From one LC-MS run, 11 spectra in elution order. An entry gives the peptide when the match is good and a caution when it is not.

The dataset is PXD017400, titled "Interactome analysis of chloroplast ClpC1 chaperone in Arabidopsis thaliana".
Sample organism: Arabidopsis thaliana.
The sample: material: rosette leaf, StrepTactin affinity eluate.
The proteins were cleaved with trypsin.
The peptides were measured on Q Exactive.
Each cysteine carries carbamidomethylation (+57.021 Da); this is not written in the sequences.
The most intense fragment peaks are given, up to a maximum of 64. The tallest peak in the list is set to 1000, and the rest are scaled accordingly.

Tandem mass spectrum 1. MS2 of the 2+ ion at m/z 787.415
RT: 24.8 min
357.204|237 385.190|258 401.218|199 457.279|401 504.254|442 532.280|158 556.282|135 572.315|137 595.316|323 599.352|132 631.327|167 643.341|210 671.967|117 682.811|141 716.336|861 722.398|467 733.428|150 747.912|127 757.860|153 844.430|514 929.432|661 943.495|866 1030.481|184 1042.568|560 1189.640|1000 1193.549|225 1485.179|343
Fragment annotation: y11 (1189.64), y9 (943.50), y7 (716.34), y10 (1042.57), y8 (844.43), y5 (504.25), y11²⁺ (595.32), b4 (385.19), int(PGVF) (401.22), b6 (631.33)
Suggested sequence: MPGVFVVKPDGSGQR
How sure: probable, 90%
Runners-up: none found
Modifications: none; Formula: C69H112N20O20S; Theoretical neutral mass: 1572.8082 Da

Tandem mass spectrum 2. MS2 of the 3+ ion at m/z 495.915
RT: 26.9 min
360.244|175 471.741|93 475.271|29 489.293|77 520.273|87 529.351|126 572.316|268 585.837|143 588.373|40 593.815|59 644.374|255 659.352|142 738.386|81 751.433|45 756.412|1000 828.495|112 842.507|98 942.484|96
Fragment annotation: y7 (756.41), y5 (572.32), y3 (360.24), y6 (659.35), y8 (942.48), y8²⁺ (471.74), y9²⁺ (520.27), y7-H2O (738.39), y10²⁺ (593.82), y4 (475.27)
Suggested sequence: NNAFPWPSPDGKR
How sure: confident, 99%
Runners-up: none found
Modifications: none; Formula: C67H96N20O19; Theoretical neutral mass: 1484.7161 Da

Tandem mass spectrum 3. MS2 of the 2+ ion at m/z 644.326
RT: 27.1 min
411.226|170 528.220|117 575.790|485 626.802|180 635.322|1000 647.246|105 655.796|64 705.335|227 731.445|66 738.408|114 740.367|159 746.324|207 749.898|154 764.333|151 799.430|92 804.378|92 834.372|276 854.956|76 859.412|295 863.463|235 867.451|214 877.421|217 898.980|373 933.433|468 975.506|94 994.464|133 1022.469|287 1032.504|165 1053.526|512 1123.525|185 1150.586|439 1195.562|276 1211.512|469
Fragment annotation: precursor-H2O²⁺ (635.32), y8 (1053.53), y9²⁺ (575.79), y9 (1150.59), b7-H2O (859.41), b8-H2O (1022.47), b7 (877.42), y7 (867.45), b6-H2O (746.32), b9-H2O (1123.53), y3 (411.23), int(PWEDVL) (740.37), b6 (764.33), y6 (738.41), b5-H2O (647.25)
Suggested sequence: HPWEDVLYTK
How sure: confident, 99%
Runners-up: none found
Modifications: none; Formula: C61H86N14O17; Theoretical neutral mass: 1286.6295 Da

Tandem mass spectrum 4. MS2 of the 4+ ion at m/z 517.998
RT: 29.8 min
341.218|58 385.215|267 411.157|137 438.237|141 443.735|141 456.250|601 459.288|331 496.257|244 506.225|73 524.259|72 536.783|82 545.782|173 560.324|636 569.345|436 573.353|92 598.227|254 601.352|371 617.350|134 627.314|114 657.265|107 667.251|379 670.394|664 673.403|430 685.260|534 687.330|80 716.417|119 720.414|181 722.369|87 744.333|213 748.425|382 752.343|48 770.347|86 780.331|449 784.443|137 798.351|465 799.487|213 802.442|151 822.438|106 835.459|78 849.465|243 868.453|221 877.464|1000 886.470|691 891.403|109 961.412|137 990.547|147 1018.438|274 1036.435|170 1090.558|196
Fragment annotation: y8 (886.47), y6 (670.39), y4 (456.25), b6-H2O (685.26), b7-H2O (798.35), y5 (569.35), b9-H2O (1018.44), y3 (385.22), b5-H2O (598.23), y8-H2O (868.45), y10 (1090.56), y10²⁺ (545.78), b9 (1036.44), y8²⁺ (443.74), b8-H2O (961.41), y11²⁺ (627.31), y10-H2O²⁺ (536.78)
Suggested sequence: EYDAHSIYGFSETIATHK
How sure: probable, 90%
Runners-up: none found
Modifications: none; Formula: C93H133N23O31; Theoretical neutral mass: 2067.9538 Da
Looks chimeric with: ALRPYFELTNAVR (3+), giving b5 (601.35), y6 (673.40), y7 (802.44), b7 (877.46), b8 (990.55)

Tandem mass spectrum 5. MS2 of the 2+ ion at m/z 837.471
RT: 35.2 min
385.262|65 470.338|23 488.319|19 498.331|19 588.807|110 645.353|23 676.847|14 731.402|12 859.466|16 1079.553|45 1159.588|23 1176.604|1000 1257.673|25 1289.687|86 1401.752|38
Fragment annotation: y10 (1176.60), y10²⁺ (588.81), y11 (1289.69), y9 (1079.55), y10-NH3 (1159.59), y11²⁺ (645.35), a5 (470.34), y4 (488.32), b5 (498.33), y7 (859.47), y6 (731.40)
Suggested sequence: TGLLLPGYQQDLVTR
How sure: probable, 90%
Runners-up: none found
Modifications: none; Formula: C75H124N20O23; Theoretical neutral mass: 1672.9148 Da

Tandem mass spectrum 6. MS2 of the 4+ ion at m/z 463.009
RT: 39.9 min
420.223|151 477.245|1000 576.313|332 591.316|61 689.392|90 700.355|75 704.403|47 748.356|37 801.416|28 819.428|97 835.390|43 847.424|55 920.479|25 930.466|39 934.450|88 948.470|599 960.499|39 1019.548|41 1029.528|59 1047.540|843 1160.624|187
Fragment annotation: y5 (477.25), b9 (1047.54), b8 (948.47), y6 (576.31), b10 (1160.62), y4 (420.22), b7 (819.43), y7 (689.39), b5 (591.32), b9-H2O (1029.53), b6 (704.40), a9 (1019.55), b8-H2O (930.47), b7-H2O (801.42), a8 (920.48)
Suggested sequence: LSFKDIDEVILVGGSTR
How sure: confident, 99%
Runners-up: none found
Modifications: none; Formula: C82H137N21O27; Theoretical neutral mass: 1847.9993 Da

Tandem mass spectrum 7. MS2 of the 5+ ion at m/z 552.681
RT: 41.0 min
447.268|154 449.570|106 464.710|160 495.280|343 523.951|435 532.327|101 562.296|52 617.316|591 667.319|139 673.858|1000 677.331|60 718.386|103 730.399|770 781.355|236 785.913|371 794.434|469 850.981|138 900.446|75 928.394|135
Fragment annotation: y12²⁺ (673.86), y13²⁺ (730.40), y11²⁺ (617.32), y14²⁺ (794.43), y14-NH3²⁺ (785.91), y9²⁺ (495.28), b7 (781.36), b8²⁺ (464.71), y4 (447.27), b6 (667.32), y15²⁺ (850.98), b8 (928.39), y12³⁺ (449.57), y5 (562.30)
Suggested sequence: AHPDVFNM(ox)MLQILEDGRLTDSKGR
How sure: likely, 75%
Runners-up: AHPDVFNMM(ox)LQILEDGRLTDSKGR (unlikely, 10%)

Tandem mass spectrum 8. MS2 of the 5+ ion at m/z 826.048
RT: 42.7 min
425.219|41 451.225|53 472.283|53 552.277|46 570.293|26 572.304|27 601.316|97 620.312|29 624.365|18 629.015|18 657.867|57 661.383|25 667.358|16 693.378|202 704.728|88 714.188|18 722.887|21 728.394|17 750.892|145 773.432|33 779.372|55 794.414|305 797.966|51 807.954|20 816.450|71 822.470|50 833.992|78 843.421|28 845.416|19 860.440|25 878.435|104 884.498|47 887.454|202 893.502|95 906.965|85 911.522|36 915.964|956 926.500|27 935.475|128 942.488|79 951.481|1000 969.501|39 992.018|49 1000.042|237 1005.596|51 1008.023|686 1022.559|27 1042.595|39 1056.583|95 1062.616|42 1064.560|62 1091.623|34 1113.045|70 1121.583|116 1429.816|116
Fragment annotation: y18²⁺ (951.48), y17²⁺ (915.96), y19²⁺ (1008.02), y15²⁺ (794.41), b20²⁺ (1000.04), y13²⁺ (693.38), y16²⁺ (887.45), y14²⁺ (750.89), y21²⁺ (1121.58), y16-H2O²⁺ (878.44), y11²⁺ (601.32), b18²⁺ (893.50), b21²⁺ (1056.58), y17-H2O²⁺ (906.97), y18-H2O²⁺ (942.49), b16²⁺ (816.45), y20²⁺ (1064.56), y12²⁺ (657.87), b8-NH3 (779.37), b5-H2O (451.23), b18-H2O²⁺ (884.50), b6-H2O (552.28), b10 (1022.56), b6 (570.29), y5 (661.38), b14-NH3²⁺ (722.89), b16-NH3²⁺ (807.95), b12²⁺ (624.37)
Suggested sequence: GPNTVTPEILKPDVIGPGVNILAGWSDAIGPTGLDKDSRR
How sure: probable, 90%
Runners-up: none found
Modifications: none; Formula: C182H297N51O58; Theoretical neutral mass: 4125.1859 Da

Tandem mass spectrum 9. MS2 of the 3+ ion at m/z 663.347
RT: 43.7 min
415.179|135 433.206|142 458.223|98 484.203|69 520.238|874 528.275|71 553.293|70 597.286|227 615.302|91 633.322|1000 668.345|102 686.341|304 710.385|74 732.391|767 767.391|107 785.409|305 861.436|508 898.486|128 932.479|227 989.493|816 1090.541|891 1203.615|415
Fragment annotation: y5 (633.32), y10 (1090.54), y4 (520.24), y9 (989.49), y6 (732.39), y7 (861.44), y11 (1203.62), b8 (785.41), b7 (686.34), b6-H2O (597.29), y8 (932.48), y3 (433.21), b9 (898.49), b8-H2O (767.39), y8-NH3²⁺ (458.22), b6 (615.30), b5-H2O (484.20)
Suggested sequence: ASLDDLAVLTGAEVISEER
How sure: confident, 99%
Runners-up: none found
Modifications: none; Formula: C84H142N22O33; Theoretical neutral mass: 1987.0110 Da

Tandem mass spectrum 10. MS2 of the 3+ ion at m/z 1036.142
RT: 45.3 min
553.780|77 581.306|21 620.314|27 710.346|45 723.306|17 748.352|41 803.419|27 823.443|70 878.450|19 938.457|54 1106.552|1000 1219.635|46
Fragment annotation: y10 (1106.55), y10²⁺ (553.78), y7 (823.44), y8 (938.46), y11 (1219.64), y6 (710.35), y5 (581.31)
Suggested sequence: SEATYSGYTCYTGIADFIPADIESVGYR
How sure: possible, 60%
Runners-up: none found

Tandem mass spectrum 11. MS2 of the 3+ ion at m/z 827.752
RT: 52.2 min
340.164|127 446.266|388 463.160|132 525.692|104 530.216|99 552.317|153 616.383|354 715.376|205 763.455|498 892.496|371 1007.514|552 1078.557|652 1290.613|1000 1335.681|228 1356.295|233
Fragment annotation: b11 (1290.61), y10 (1078.56), y9 (1007.51), y7 (763.46), y4 (446.27), y8 (892.50), y6 (616.38), b6 (715.38), b5 (552.32), int(PNQ) (340.16)
Suggested sequence: VPNQLYLTMDDLADEFGIGTLR
How sure: probable, 90%
Runners-up: none found
Modifications: none; Formula: C110H173N27O36S; Theoretical neutral mass: 2480.2257 Da